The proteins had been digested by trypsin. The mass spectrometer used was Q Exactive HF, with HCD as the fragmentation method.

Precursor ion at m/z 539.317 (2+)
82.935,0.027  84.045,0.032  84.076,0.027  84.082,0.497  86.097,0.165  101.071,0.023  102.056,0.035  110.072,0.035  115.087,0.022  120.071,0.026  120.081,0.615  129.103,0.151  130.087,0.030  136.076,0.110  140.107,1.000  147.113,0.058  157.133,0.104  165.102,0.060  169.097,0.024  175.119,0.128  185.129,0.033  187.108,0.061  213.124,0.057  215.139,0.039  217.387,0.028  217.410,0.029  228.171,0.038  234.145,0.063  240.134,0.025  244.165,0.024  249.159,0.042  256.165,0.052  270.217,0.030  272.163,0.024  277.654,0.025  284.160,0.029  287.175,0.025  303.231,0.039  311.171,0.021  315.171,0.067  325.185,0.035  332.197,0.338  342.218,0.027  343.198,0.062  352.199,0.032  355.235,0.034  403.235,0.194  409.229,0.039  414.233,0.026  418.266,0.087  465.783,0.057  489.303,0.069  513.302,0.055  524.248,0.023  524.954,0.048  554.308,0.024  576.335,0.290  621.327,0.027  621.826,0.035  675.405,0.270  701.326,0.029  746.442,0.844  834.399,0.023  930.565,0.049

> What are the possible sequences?
FK(prop)AVSAK(prop)SK (0.90)

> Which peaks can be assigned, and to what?
147.113 y1 | 234.145 y2 | 418.266 y3 | 489.303 y4 | 576.335 y5 | 675.405 y6 | 746.442 y7 | 930.565 y8 | 465.783 y8^2 | 332.197 b2 | 403.235 b3 | 129.103 y1-H2O | 130.087 y1-NH3 | 315.171 b2-NH3 | 414.233 b7-NH3^2 | 169.097 VS-H2O internal | 187.108 VS internal | 228.171 K(prop)A-CO internal | 244.165 K(prop)S-CO internal | 256.165 K(prop)A internal | 272.163 K(prop)S internal | 325.185 SAK(prop)-H2O internal | 343.198 SAK(prop) internal | 355.235 K(prop)AV internal | 84.082 imm. K-NH3 | 120.081 imm. F

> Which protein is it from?
Ubiquitin thioesterase OTUB1 (OTUB1, Q96FW1), residues 114 to 122.

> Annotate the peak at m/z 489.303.
mz=489.303; ion=y4; description=the last 4 residues (AKSK), charge 1+